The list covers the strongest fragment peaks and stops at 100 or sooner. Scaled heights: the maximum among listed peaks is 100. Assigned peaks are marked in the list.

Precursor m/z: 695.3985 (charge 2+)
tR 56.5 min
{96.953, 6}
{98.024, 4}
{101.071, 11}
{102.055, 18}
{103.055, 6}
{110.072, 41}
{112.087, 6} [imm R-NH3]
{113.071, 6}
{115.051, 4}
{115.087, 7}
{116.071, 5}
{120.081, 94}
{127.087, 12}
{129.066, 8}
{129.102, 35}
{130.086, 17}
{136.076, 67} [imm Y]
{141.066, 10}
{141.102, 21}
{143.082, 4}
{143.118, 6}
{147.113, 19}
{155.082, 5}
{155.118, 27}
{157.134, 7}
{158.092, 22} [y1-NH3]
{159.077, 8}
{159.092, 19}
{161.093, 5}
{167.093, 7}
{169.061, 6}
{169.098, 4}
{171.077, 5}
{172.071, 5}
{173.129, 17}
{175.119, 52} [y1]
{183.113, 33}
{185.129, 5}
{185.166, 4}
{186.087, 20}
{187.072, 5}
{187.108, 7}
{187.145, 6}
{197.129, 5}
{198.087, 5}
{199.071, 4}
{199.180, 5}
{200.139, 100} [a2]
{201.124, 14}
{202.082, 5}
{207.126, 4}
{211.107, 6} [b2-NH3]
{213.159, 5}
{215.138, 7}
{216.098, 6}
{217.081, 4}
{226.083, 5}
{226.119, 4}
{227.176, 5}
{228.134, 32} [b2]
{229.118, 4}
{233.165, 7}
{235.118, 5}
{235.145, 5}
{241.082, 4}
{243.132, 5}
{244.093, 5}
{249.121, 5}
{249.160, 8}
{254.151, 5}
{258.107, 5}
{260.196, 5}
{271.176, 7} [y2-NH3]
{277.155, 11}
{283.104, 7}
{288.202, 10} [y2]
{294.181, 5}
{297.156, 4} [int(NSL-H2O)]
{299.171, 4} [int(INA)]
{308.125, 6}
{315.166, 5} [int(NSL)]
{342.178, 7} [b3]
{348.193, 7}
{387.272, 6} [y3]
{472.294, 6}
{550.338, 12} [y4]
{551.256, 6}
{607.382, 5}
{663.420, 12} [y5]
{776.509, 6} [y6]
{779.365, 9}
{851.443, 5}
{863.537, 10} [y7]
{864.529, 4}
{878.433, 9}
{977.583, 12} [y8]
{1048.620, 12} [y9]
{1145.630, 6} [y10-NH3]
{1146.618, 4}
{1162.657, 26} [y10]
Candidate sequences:
#1 NINANSLLYVIR [0.99]
Mods: none; Chemical formula: C62H104N18O18; Calculated mass: 1388.7776 Da; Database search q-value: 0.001; Measured neutral mass: 1388.782 Da

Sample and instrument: Enzyme used for proteolysis: trypsin. The fragments were produced by HCD.